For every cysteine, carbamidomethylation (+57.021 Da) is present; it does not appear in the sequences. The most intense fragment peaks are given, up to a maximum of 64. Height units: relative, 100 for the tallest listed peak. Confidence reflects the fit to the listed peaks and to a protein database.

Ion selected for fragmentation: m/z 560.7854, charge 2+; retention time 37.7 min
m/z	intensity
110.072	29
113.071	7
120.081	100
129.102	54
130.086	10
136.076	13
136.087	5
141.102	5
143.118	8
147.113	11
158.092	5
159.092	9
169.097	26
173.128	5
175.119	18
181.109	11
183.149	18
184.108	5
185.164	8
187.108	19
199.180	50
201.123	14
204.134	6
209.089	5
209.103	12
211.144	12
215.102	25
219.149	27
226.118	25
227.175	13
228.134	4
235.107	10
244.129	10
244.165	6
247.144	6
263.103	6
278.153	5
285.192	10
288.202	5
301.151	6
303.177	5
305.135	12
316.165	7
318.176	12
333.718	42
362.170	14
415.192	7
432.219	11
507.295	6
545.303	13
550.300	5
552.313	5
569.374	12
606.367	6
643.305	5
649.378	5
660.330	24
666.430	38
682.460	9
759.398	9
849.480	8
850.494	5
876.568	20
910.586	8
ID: VDFVDLNNGK, 99%
Chemical formula: C49H77N13O17
Calculated mass: 1119.5560 Da
Precursor error: +0.2 ppm
Intensity explained: 36%
Cleavages seen: 8 of 9
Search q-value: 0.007
Source protein: DNA repair protein RAD52 homolog (RAD52, P43351)
Protein positions: 93-102
Organism: Homo sapiens
Observed mass: 1119.556 Da
Specificity: one end was not made by the enzyme
Order taken from the database: V1-D2
Annotated peaks: 147.113 [y1]; 204.134 [y2]; 318.176 [y3]; 432.219 [y4]; 545.303 [y5]; 660.330 [y6]; 759.398 [y7]; 215.102 [b2]; 362.170 [b3]; 129.102 [y1-H2O]; 130.086 [y1-NH3]; 301.151 [y3-NH3]; 415.192 [y4-NH3]; 643.305 [y6-NH3]; 187.108 [a2]; 120.081 [imm F]

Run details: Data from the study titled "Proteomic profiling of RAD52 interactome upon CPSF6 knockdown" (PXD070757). Sample: Homo sapiens. Experimental condition: strain: HEK293T; material: cells; genotype: control shRNA; treatment: RAD52-FLAG bait; extract: anti-FLAG immunoprecipitation. The peptides result from digestion with trypsin. MS2 spectra: HCD, acquired on Q Exactive.